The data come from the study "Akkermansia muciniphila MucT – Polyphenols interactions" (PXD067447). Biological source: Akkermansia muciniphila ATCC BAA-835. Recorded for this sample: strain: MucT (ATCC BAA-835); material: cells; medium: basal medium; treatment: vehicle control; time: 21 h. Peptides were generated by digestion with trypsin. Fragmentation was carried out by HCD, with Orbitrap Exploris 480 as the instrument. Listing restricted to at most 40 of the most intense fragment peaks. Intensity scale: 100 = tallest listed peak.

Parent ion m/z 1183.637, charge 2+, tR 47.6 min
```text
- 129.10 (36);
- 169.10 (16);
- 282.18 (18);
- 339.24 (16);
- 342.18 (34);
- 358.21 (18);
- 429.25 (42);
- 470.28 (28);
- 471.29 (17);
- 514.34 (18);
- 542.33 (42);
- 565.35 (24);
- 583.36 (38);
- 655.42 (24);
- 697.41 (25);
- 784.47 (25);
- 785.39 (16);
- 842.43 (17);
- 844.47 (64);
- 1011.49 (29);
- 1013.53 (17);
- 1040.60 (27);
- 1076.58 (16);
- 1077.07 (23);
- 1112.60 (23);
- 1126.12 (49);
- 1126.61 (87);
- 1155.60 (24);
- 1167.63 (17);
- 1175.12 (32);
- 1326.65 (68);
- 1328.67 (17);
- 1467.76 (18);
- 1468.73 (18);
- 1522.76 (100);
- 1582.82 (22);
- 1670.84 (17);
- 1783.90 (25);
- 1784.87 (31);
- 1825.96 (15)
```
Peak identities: 1582.82 is y14, 169.10 is b2, 282.18 is b3, 429.25 is b4, 542.33 is b5, 655.42 is b6, 784.47 is b7, 1328.67 is b12, 1076.58 is b19^2+, 1126.12 is b20^2+, 514.34 is a5, 1175.12 is p-NH3^2+, 358.21 is int(PIF), 1126.61 is b20^2+ iso1
Possible identities:
1. APIFILEGGWDELRKEPSLVP, 0.90
Formula: C111H172N26O31; Monoisotopic mass: 2365.2682 Da; Intensity explained: 36%; Backbone bonds with an ion: 9 of 20; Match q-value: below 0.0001; Protein's organism: Akkermansia muciniphila
Looks chimeric with: MPIKINFPVPAFPEGASFFTR, 2+, precursor 1183.63. Ions: 342.18 is b3, 470.28 is b4, 583.36 is b5, 697.41 is b6, 844.47 is b7, 1011.49 is y9, 1040.60 is b9, 1326.65 is y12, 1522.76 is y14